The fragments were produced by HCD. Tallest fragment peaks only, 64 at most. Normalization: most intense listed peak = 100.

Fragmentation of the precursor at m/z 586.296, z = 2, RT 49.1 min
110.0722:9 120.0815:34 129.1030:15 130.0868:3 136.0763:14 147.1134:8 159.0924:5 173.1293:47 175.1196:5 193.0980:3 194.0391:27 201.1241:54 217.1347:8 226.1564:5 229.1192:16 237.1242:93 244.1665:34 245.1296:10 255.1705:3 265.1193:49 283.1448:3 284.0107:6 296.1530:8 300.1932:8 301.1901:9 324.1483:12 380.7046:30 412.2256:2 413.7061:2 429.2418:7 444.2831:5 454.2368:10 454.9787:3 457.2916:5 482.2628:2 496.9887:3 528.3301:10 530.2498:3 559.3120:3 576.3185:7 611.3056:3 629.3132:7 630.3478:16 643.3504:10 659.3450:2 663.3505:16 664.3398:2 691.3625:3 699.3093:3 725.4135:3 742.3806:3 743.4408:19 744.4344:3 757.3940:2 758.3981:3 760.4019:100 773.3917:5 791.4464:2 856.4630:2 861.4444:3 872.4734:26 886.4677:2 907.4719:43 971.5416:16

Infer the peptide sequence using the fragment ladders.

For precursor m/z 586.296 and charge 2+: neutral mass 1170.577 Da.

From a start of water plus a proton (19.018), the y ions read from the C-terminal end:
y1 147.1134: +128.0956 = K
y2 244.1665: +97.0531 = P
y3 301.1901: +57.0236 = G
y5 576.3185: +275.1284 = a gap, perhaps F + Q, or K + M(+15.99)
y6 663.3505: +87.0320 = S
y7 760.4019: +97.0514 = P
y8 907.4719: +147.0700 = F
Subtracting the last y ion from MH+: 264.11 = a gap, perhaps T + Y

These steps get as far as [264.11]FPS[275.1284]GPK, leaving the gaps open.

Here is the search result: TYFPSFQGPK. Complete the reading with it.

Gap 264.11 -> TY (264.111)
Gap 275.1284 -> FQ (275.127)
Calculated mass 1170.571 Da; observed 1170.577 Da.

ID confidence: high, 99%
Interpreted peaks: 147.1134 [y1 +K], 244.1665 [y2 +P], 301.1901 [y3 +G], 576.3185 [y5 +FQ], 663.3505 [y6 +S], 760.4019 [y7 +P], 380.7046 [y7^2], 907.4719 [y8 +F], 454.2368 [y8^2], 265.1193 [b2 +TY], 129.1030 [y1-18], 130.0868 [y1-17], 226.1564 [y2-18], 237.1242 [a2], 217.1347 [int. FP-28], 245.1296 [int. FP], 120.0815 [Imm-F], 136.0763 [Imm-Y]